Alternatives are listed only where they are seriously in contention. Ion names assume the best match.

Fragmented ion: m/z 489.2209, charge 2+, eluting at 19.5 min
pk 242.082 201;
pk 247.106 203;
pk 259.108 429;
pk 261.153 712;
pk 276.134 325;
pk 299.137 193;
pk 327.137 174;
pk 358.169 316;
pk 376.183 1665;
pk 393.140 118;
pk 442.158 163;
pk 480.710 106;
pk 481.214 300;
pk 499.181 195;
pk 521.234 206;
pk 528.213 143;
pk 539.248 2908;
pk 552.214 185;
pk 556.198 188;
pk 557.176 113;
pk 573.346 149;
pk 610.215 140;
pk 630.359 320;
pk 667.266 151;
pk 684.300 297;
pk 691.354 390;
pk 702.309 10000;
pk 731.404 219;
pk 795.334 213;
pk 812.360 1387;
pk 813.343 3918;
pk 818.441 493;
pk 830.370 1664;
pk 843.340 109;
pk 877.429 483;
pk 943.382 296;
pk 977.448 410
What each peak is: b2-NH3 = 259.108; y3 = 261.153; b2 = 276.134; y4-H2O = 358.169; y4 = 376.183; YDGG internal = 393.140; YYD internal = 442.158; precursor-NH3^2 = 480.710; YYDG internal = 499.181; y5-H2O = 521.234; y5 = 539.248; y6-H2O = 684.300; y6 = 702.309; y7-H2O = 812.360; y7-NH3 = 813.343; y7 = 830.370
Interpretation: FQYYDGGK
Match confidence: very high
PTMs: none; Formula: C46H60N10O14; Theoretical neutral mass: 976.4290 Da; Precursor mass error: -1.8 ppm; Matched intensity: 83%; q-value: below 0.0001; Order not fixed by the main ion series: G6-K8

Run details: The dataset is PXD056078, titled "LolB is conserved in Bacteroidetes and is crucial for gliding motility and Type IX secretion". Organism(s): Flavobacterium johnsoniae. The proteins were cleaved with trypsin. The measurements were made on timsTOF Pro.